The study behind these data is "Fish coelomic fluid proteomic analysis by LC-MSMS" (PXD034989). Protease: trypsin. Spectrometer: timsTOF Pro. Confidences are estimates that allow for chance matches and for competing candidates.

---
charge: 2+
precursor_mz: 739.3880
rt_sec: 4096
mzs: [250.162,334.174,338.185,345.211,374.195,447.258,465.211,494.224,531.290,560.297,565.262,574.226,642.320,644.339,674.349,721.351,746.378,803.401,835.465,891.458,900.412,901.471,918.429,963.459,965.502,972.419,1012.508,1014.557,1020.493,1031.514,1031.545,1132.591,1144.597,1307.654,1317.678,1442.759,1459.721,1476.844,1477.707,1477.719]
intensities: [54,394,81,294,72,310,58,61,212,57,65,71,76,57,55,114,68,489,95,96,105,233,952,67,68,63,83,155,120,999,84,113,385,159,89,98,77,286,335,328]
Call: AVYLLDGSQWPTK
Reliability: 99%
Could also be: none found
Calculated monoisotopic mass: 1476.7613 Da
Precursor error: +0.1 ppm
Source protein: Alpha-2-macroglobulin-like (LOC109108327, A0A8C1N7A8)
Observed mass: 1476.761 Da
Order taken from the database: A1-V2, S8-Q9, P11-K13
Peak labels: 334.174 = b_3; 345.211 = y_3; 447.258 = b_4; 531.290 = y_4; 642.320 = y_5-NH3; 746.378 = y_6; 803.401 = y_7; 900.412 = y_8-H2O; 918.429 = y_8; 1031.514 = y_9; 1144.597 = y_10; 1307.654 = y_11
Likely co-fragmented peptide: TELLEGIGVASMEK/2 at m/z 738.88, with 494.224 = y_4; 565.262 = y_5; 721.351 = y_7; 891.458 = y_9; 1020.493 = y_10